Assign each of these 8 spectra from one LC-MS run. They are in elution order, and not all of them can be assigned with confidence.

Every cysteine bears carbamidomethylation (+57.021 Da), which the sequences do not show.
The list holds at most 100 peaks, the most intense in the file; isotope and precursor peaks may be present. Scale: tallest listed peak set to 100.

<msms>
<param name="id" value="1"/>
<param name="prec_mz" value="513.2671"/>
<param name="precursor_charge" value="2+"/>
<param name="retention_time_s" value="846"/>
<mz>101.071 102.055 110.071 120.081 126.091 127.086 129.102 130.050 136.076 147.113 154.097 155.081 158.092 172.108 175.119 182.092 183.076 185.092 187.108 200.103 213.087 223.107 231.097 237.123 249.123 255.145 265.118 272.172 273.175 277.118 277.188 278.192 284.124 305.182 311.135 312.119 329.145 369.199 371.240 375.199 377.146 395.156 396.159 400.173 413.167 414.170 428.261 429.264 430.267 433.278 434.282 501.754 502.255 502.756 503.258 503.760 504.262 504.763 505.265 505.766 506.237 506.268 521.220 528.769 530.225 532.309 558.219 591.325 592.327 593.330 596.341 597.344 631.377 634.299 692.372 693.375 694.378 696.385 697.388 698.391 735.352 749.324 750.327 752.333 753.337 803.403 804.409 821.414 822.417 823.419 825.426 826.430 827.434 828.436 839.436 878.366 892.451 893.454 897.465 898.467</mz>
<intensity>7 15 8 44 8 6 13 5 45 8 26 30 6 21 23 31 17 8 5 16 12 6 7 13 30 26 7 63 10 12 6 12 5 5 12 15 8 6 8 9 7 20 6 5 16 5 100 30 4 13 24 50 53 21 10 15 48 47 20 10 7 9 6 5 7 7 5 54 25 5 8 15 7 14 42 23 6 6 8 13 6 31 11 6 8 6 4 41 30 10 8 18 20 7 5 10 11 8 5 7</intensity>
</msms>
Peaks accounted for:
y1-H2O	129.102
Imm-Y	136.076
y1	147.113
y3	305.182
b4-H2O	377.146
b4	395.156
b4 13C	396.159
precursor-H2O 2+	504.262
precursor-H2O 2+ 13C	504.763
precursor-H2O 2+ 13C2	505.265
precursor-H2O 2+ 13C3	505.766
y5	532.309
y6	631.377
Candidate peptides:
- SGSYVLNASK (prob. 65%)

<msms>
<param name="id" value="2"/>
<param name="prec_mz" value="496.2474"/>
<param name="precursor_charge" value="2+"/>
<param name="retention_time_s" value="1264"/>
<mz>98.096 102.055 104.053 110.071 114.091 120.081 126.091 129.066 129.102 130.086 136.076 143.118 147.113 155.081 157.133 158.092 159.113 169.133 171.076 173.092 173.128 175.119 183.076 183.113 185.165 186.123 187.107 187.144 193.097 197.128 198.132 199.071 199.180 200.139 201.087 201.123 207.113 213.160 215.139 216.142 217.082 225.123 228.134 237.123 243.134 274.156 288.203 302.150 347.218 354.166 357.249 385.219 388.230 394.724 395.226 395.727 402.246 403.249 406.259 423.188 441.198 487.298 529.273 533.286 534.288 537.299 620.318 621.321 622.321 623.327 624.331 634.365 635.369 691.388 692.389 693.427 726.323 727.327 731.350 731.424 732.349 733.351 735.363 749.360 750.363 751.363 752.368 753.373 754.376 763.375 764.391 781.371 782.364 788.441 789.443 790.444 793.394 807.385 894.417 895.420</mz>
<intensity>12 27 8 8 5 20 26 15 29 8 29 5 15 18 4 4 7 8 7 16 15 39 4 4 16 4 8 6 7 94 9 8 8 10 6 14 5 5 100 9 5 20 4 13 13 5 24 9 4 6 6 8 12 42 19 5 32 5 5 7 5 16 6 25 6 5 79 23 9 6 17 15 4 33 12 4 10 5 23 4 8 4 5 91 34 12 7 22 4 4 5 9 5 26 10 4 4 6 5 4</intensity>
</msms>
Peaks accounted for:
a1	102.055
Imm-M	104.053
y1-NH3	158.092
y1	175.119
a2	215.139
a2 13C	216.142
b2-H2O	225.123
b2	243.134
y2	288.203
y5-NH3 2+	302.150
b3-H2O	354.166
y3-NH3	385.219
y3	402.246
y3 13C	403.249
b4-H2O	441.198
y4	533.286
y4 13C	534.288
y5	620.318
y5 13C	621.321
y5 13C2	622.321
y5 13C3	623.327
y6-H2O	731.350
y6-H2O 13C	732.349
y6-H2O 13C2	733.351
y6	749.360
y6 13C	750.363
y6 13C2	751.363
y6 13C3	752.368
Candidate peptides:
- EIESMNIR (prob. 99%)

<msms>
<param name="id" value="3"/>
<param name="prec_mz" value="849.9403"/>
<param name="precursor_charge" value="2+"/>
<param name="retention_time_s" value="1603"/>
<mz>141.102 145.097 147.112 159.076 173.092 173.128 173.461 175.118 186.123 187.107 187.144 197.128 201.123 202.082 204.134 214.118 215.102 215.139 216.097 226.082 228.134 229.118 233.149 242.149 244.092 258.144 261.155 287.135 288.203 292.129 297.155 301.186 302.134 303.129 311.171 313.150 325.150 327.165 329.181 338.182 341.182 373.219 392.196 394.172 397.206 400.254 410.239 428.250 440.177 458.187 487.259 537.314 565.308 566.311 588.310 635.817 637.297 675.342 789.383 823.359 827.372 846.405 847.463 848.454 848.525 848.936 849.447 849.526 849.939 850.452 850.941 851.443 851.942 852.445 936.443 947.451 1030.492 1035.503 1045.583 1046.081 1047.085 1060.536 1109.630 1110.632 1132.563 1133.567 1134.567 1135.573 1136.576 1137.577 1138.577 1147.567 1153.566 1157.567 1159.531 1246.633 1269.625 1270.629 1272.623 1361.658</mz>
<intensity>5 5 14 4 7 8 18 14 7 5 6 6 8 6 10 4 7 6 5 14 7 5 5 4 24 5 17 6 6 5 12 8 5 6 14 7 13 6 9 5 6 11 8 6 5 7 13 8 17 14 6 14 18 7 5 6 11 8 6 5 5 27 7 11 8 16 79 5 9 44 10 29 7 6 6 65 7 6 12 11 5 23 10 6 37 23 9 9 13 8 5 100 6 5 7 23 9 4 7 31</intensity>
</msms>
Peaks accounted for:
y1	147.112
y2-H2O	186.123
y2-NH3	187.107
y2	204.134
b3	228.134
int GVT	258.144
y3	261.155
a4	301.186
b4-H2O	311.171
b4	329.181
int TVH	338.182
y4	392.196
a5	400.254
b5-H2O	410.239
b5	428.250
a6	537.314
b6	565.308
b6 13C	566.311
y7	637.297
y9	823.359
precursor 2+	848.936
y10	936.443
y11	1035.503
y12	1132.563
y12 13C	1133.567
y12 13C2	1134.567
y12 13C3	1135.573
y13	1269.625
y13 13C	1270.629
Candidate peptides:
- AGVTVHPVIADSGTMGGK at M+2 (prob. 99%)

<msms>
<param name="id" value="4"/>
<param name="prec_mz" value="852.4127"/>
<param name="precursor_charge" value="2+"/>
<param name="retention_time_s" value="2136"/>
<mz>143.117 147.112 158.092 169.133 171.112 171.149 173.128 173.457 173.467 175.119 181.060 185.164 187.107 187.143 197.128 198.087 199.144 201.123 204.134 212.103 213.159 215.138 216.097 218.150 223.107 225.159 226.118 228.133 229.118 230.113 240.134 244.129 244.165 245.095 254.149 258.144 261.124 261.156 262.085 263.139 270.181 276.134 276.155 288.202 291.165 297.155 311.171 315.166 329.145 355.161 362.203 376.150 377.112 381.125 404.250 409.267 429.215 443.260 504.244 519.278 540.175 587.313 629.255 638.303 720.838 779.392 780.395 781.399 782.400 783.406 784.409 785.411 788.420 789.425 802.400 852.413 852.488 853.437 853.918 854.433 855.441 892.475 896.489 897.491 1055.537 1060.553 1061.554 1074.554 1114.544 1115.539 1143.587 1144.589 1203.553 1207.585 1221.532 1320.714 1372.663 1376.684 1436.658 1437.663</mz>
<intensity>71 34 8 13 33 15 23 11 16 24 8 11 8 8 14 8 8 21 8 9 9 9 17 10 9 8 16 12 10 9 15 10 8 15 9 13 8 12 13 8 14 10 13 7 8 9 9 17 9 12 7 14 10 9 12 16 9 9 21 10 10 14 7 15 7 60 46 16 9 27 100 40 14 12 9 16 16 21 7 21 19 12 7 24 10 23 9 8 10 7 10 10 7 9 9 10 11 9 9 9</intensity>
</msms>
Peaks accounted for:
a2	143.117
y1	147.112
b2	171.112
y2-H2O	258.144
b3	270.181
y2	276.155
int PYD	376.150
y3	404.250
int PYDK	504.244
y4	519.278
b6-H2O	629.255
y6	779.392
y6 13C	780.395
y6 13C2	781.399
y6 13C3	782.400
y7	892.475
y8	1055.537
Candidate peptides:
- GIVDN[+0.9840]M[+15.9949]YLPYDKEK at M+2 (prob. 50%)
- GIVDNM[+15.9949]YLPYDKEK at M+3 (prob. 40%)

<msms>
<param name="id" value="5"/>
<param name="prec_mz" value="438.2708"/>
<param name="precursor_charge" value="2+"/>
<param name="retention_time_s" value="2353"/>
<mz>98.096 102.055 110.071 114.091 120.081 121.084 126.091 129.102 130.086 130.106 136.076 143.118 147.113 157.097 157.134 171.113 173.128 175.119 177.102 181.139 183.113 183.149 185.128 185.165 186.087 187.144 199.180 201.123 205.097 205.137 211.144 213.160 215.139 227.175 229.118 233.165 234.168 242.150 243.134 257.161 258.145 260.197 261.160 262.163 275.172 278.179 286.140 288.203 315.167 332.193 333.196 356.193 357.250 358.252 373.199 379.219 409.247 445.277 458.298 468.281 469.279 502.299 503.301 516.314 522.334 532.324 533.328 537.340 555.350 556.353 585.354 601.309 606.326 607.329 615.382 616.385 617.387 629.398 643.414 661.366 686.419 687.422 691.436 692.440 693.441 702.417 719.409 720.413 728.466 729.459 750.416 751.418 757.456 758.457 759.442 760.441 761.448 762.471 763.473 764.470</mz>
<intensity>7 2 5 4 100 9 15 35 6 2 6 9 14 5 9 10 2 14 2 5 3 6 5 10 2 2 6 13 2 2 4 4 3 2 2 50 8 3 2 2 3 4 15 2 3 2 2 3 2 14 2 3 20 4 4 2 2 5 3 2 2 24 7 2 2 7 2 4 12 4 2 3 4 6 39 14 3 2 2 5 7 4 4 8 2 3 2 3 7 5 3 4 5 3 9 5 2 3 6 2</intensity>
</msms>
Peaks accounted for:
Imm-F	120.081
Imm-F 13C	121.084
y1-H2O	129.102
y1-NH3	130.086
y1-H2O 13C	130.106
a2	143.118
y1	147.113
b2	171.113
y2	260.197
y5 2+	278.179
y3	357.250
y3 13C	358.252
int PTPI	409.247
y4	458.298
y5-H2O	537.340
y5	555.350
y5 13C	556.353
y6	702.417
y7	759.442
y7 13C	760.441
y7 13C2	761.448
Candidate peptides:
- LGFPTPIK at M+3 (prob. 98%)
Further peaks fit a co-eluting peptide: FLIGIGQK, charge 2, m/z 438.27; its peaks: b2 261.160, y2 275.172, y3 332.193, y4 445.277, y5 502.299, y6 615.382, y7 728.466

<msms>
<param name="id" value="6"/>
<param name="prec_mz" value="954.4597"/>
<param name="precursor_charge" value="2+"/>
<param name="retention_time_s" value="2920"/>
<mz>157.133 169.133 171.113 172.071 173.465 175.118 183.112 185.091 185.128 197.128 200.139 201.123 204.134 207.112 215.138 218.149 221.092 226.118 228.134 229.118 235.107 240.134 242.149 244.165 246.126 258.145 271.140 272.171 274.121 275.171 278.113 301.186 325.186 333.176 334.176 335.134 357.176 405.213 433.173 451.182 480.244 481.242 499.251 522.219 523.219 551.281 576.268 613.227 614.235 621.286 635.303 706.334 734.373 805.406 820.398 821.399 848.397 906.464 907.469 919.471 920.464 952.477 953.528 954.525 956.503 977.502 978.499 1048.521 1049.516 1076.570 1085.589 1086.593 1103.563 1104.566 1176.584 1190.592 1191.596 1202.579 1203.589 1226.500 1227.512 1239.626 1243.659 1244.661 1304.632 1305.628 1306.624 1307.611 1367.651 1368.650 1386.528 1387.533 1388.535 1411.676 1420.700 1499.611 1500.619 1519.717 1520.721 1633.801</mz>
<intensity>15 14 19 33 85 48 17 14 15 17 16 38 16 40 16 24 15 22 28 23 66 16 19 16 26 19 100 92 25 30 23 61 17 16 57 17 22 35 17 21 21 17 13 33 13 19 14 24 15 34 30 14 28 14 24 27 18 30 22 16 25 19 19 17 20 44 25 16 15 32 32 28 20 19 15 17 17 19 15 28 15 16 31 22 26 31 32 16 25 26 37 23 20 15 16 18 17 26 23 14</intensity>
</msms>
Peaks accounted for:
b2	221.092
y2-H2O	258.145
y3-H2O	405.213
y4	480.244
y5	551.281
y9	906.464
y9 13C	907.469
y10	977.502
y10 13C	978.499
y11	1076.570
b12-NH3	1226.500
b12-NH3 13C	1227.512
y12	1239.626
y14	1411.676
Candidate peptides:
- YGM[+15.9949]KGN[+0.9840]YVAGANIAGFEK at M+1 (prob. 60%)

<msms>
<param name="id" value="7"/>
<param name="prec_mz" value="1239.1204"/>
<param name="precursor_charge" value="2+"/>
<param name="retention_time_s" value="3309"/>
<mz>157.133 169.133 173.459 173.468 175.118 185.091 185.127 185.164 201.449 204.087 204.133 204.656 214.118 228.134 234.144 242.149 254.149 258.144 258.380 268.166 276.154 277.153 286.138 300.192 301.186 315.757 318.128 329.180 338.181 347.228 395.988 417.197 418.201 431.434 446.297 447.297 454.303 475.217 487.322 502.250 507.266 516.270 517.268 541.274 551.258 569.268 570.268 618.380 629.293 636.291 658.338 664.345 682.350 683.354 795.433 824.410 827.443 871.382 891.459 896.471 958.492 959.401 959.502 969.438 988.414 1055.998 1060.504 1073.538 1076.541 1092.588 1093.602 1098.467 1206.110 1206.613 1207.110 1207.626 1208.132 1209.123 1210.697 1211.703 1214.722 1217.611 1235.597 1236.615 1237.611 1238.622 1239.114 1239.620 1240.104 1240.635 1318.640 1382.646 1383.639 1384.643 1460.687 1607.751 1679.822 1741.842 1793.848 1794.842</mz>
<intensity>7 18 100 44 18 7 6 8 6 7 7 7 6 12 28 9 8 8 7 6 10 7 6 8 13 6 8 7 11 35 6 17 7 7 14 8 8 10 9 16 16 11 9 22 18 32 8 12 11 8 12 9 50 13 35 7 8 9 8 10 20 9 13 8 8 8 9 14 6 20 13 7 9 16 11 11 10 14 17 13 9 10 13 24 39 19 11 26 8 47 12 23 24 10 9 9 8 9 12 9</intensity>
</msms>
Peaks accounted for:
b2-H2O	185.091
y2	234.144
int VIS	300.192
int SHI	338.181
y3	347.228
y4	446.297
y4 13C	447.297
int PVYD	475.217
a6	541.274
b6-H2O	551.258
b6	569.268
b6 13C	570.268
y6	618.380
b7-H2O	664.345
b7	682.350
b7 13C	683.354
b8	795.433
y8	896.471
b9	958.492
b9 13C	959.502
b19-NH3 2+	1055.998
y10	1092.588
b11	1235.597
precursor 2+	1237.611
b12-CH4SO	1318.640
b12	1382.646
b12 13C	1383.639
b12 13C2	1384.643
b15	1741.842
Candidate peptides:
- TTAASHILYNYM[+15.9949]PVYDATVISK at M+3 (prob. 99%)

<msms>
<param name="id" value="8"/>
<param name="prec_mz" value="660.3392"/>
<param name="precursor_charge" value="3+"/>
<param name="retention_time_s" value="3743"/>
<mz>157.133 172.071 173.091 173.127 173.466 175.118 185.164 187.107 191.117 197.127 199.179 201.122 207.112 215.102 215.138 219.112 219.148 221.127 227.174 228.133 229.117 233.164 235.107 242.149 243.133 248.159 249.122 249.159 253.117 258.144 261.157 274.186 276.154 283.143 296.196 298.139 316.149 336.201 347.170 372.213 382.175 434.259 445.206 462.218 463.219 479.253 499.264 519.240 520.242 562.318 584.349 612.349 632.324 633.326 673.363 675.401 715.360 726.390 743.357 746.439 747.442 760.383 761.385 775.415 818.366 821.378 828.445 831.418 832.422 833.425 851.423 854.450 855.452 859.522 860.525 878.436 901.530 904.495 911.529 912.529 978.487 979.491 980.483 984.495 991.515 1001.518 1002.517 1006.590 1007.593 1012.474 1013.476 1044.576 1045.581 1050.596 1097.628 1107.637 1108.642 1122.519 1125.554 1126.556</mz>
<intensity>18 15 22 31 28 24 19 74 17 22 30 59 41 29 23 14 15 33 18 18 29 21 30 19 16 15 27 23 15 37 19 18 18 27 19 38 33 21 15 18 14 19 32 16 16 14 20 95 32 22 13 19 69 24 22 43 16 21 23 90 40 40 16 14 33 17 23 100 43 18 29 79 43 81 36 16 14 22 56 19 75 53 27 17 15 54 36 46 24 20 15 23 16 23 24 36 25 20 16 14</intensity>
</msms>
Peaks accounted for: none
Candidate peptides: no peptide assigned

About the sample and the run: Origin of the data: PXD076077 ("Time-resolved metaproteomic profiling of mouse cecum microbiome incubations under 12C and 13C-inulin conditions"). Peptides were produced with trypsin as the protease. Fragment spectra were generated by HCD and measured on Orbitrap Fusion.